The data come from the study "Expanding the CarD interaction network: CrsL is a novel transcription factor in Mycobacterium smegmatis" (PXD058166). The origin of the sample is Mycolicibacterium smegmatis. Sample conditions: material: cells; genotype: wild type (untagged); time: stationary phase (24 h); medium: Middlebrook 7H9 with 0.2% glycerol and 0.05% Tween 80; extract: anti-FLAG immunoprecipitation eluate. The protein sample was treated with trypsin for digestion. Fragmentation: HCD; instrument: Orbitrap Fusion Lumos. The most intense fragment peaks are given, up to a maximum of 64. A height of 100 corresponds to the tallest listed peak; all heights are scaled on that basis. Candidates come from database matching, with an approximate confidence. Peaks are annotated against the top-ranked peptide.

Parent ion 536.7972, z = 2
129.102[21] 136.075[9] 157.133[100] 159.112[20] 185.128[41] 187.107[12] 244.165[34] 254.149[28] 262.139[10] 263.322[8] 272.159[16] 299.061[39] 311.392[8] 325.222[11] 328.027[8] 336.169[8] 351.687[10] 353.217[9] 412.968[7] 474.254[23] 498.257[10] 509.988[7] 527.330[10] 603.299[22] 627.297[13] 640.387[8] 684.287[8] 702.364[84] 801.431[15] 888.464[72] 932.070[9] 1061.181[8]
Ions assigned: 129.102 y1-H2O, 157.133 a2, 159.112 SV-CO internal, 185.128 b2, 187.107 SV internal, 244.165 y2, 254.149 b3-H2O, 272.159 b3, 351.687 y6++, 353.217 b4-H2O, 474.254 y4, 603.299 y5, 702.364 y6, 801.431 y7, 888.464 y8
Rank 1: ALSVVETEPK
Confidence: 99%
Mods: none; Elemental formula: C47H81N11O17; Monoisotopic mass: 1071.5812 Da; Precursor error: -1.3 ppm; Bonds covered: 6 of 9; Protein: Pre-mycofactocin glycosyltransferase (mftF, A0QSC1); Residues: 353-362; Order not shown by the fragments: A1-L2, T7-E8, P9-K10